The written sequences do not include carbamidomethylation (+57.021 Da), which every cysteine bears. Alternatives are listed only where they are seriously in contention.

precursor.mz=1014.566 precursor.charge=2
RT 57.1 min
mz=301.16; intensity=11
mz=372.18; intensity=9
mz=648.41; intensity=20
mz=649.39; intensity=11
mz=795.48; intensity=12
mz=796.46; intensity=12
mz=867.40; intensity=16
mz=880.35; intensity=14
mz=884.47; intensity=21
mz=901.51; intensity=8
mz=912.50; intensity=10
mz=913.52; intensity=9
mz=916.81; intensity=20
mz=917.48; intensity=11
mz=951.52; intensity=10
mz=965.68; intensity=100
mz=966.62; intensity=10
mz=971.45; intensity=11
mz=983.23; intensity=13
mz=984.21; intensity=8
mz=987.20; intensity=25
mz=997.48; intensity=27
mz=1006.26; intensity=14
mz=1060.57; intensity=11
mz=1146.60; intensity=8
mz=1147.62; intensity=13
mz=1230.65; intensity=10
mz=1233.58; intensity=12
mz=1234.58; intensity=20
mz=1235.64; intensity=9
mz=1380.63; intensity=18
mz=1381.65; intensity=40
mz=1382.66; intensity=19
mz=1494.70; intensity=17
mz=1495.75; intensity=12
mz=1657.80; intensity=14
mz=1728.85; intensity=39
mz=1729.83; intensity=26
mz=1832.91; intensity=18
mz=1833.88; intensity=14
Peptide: VPPQLIFSSFIQEGLAPGK
Estimated confidence: highly likely
PTMs: none | Formula: C96H150N22O26 | Theoretical neutral mass: 2027.1092 Da | Bonds covered: 7 of 18 | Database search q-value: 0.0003 | Residues the ladder does not order: V1-P2, P3-I6, S9-F10, I11-L15, P17-K19
Fragment annotation: y3 (301.16), y4 (372.18), y9 (912.50), y11 (1146.60), y12 (1233.58), y13 (1380.63), y17 2+ (916.81), b6 (648.41), b7 (795.48), b9-H2O (951.52)

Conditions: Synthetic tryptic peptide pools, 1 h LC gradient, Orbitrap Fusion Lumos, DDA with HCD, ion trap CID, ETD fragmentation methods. Recorded for this sample: run type: standard; material: synthetic tryptic peptide pool. Fragmentation mode: CID. The fragment scans are low resolution (about ±0.5 m/z). Sample: chemically synthesised peptides.